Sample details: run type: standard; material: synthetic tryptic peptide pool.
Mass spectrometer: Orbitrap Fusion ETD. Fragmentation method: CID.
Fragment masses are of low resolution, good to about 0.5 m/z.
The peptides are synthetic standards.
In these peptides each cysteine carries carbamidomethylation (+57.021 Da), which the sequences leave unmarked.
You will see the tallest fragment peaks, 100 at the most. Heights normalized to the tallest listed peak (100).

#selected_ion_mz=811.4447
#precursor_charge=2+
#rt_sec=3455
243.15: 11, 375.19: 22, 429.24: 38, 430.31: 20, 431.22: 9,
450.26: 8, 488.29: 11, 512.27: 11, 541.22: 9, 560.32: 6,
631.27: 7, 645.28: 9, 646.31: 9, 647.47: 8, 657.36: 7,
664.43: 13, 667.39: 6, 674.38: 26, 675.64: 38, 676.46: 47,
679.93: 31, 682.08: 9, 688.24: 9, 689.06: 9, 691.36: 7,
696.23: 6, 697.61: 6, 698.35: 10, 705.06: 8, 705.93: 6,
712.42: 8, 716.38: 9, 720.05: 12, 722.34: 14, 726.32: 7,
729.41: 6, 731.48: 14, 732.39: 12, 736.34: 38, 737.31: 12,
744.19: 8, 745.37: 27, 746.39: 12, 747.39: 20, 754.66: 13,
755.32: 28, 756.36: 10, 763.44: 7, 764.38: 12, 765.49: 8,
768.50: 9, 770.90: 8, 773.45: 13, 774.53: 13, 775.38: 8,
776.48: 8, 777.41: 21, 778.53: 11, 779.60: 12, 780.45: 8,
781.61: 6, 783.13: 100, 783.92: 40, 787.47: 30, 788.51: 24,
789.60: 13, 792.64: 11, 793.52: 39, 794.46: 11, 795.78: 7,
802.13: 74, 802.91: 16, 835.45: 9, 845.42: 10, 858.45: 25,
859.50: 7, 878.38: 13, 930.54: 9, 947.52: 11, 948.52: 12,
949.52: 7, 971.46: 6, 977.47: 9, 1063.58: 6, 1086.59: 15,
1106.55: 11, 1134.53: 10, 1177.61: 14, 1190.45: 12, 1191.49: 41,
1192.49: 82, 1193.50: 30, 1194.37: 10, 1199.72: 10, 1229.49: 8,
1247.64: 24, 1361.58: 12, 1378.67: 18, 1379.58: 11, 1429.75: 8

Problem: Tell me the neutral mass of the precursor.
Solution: 1620.875 Da, found by subtracting 1.00728 from the m/z and multiplying the difference by 2.

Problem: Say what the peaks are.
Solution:
375.19 y3
488.29 y4
674.38 y6
787.47 y7
858.45 y8
971.46 y9
1086.59 y10
1199.72 y11
682.08 y12++
764.38 b7
835.45 b8
948.52 b9
1063.58 b10
1134.53 b11
1247.64 b12
657.36 y6-NH3
930.54 b9-H2O
1429.75 b14-H2O
1106.55 a11
802.13 parent-H2O++
859.50 y8 iso1
949.52 b9 iso1

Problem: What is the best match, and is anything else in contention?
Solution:
#1 STAYLDIALDALSIR [99%]

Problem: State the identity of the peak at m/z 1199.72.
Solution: m/z 1199.72 is identified as y11, representing the last 11 residues (LDIALDALSIR), charge 1+.

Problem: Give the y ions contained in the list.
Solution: y3, y4, y6, y7, y8, y9, y10, y11 and y12.

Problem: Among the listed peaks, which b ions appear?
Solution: b7, b8, b9, b10, b11 and b12.